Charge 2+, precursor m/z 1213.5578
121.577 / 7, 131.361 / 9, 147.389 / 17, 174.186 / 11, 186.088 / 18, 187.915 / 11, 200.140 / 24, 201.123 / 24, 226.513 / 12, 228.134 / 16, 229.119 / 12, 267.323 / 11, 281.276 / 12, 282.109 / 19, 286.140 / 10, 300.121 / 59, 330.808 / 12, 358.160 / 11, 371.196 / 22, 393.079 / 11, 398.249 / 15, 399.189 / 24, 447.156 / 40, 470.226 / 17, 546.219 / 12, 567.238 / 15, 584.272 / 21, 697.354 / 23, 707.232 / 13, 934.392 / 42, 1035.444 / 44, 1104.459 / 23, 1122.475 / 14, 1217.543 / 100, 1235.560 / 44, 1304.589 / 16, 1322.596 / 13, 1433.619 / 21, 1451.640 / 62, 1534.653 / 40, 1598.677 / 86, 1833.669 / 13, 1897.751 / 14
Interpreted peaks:
mz,ion
229.119,b2
358.160,b3
934.392,b7
1035.444,b8
1122.475,b9
1235.560,b10
1322.596,b11
1451.640,b12
1598.677,b13
1897.751,b16
1104.459,b9-H2O
1217.543,b10-H2O
1304.589,b11-H2O
1433.619,b12-H2O
201.123,a2
186.088,internal AN
200.140,internal NL-CO
228.134,internal NL
282.109,internal PSD-H2O
286.140,internal DVA
300.121,internal PSD
399.189,internal PSDV
447.156,internal M[Oxidation]PSD
470.226,internal PSDVA
584.272,internal PSDVAN
Best candidate: DIEEFYHTSISEM[Oxidation]PSDVANLI
Posterior probability: 99%
Modified residues: oxidation on M13; Backbone bonds with an ion: 10 of 20; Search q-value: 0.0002; Neutral mass: 2425.101 Da

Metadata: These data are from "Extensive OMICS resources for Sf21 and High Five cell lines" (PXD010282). The study covers Spodoptera frugiperda and Trichoplusia ni. The sample: strain: High Five; material: cells; extract: tryptic peptides, high pH reversed-phase prefractionated; method: MaxQuant Andromeda peak list, HCD FTMS. Digestion enzyme: trypsin. Where isotope peaks gave a fragment's charge, it was converted to its singly charged m/z.